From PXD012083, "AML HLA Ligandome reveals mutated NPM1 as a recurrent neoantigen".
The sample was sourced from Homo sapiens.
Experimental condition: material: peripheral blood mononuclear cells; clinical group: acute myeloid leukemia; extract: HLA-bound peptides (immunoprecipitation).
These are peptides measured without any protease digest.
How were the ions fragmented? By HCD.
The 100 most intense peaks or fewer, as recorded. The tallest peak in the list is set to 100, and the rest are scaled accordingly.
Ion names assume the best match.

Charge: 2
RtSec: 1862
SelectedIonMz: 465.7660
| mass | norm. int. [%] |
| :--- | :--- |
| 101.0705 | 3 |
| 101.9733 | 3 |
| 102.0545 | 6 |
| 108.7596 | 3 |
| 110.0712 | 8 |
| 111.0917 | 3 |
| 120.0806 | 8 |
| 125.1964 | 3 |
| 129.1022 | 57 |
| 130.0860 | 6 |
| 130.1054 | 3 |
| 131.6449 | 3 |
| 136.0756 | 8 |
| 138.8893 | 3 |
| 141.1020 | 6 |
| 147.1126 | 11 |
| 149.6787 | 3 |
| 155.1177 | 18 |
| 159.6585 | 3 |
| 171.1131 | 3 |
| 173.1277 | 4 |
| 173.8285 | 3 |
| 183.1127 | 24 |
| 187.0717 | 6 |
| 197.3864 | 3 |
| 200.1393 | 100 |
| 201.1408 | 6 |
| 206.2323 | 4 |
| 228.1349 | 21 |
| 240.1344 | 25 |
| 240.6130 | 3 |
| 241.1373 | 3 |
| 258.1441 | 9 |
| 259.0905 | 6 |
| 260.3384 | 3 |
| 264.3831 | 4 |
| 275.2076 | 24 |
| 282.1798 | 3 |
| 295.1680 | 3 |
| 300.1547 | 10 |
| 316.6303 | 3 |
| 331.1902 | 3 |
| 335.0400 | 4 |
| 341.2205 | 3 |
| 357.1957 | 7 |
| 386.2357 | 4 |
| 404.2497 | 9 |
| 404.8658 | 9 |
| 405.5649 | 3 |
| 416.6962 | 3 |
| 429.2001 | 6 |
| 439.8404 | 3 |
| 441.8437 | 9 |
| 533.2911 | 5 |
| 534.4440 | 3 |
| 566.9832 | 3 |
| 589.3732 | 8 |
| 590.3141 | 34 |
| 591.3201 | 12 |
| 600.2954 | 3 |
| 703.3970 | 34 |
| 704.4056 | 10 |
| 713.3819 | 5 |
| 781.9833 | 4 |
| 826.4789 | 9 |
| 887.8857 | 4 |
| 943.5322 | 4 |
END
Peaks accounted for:
- 147.1126: y1
- 275.2076: y2
- 404.2497: y3
- 533.2911: y4
- 590.3141: y5
- 703.3970: y6
- 228.1349: b2
- 341.2205: b3
- 129.1022: y1-H2O
- 130.0860: y1-NH3
- 386.2357: y3-H2O
- 258.1441: y4-H2O^2+
- 200.1393: a2
- 171.1131: LG internal
- 187.0717: GE internal
- 259.0905: EE internal
- 300.1547: LGE internal
- 429.2001: LGEE internal
- 102.0545: imm(E)
- 130.1054: y1-H2O M+1
- 201.1408: a2 M+1
- 591.3201: y5 M+1
- 704.4056: y6 M+1
Candidates:
  NLLGEEKK	99%
PTMs: none | Calculated monoisotopic mass: 929.5182 Da | Cleavages seen: 6 of 7 | From protein: Receptor expression-enhancing protein 5 (REEP5, Q00765) | Position in protein: 180-187 | Species: Homo sapiens | Stretches of unproven order: N1-L2